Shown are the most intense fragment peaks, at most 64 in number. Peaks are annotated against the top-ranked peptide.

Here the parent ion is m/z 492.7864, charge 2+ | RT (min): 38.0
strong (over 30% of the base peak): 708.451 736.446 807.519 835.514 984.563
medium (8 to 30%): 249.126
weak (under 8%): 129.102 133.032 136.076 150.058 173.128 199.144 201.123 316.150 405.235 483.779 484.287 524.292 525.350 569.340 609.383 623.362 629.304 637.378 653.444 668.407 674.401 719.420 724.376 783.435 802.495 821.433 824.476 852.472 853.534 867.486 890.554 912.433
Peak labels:
150.058 y1 +M
249.126 y2 +V
674.401 y6
802.495 y7 +K
524.292 b5
637.378 b6 +I
736.446 b7 +V
835.514 b8 +V
719.420 b7-NH3
609.383 a6
708.451 a7
807.519 a8
483.779 prec-H2O++
984.563 prec
Best hit: [-17.0265]-QAKGRIVVM
Probability: 0.99
Molecular formula: C43H77N13O11S
Calculated mass: 983.5586 Da
Source protein: Copper homeostasis protein cutC homolog (CUTC, Q9NTM9)
Neutral mass: 983.558 Da

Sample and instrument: The biological source of the sample is Homo sapiens. Recorded for this sample: strain: C8166; material: T cell line cells; treatment: uninfected; extract: HLA class I-bound peptides (W6/32 immunoprecipitation). Was there a digestion step? No, the peptides were measured without protease treatment. The instrument used was Orbitrap Fusion Lumos.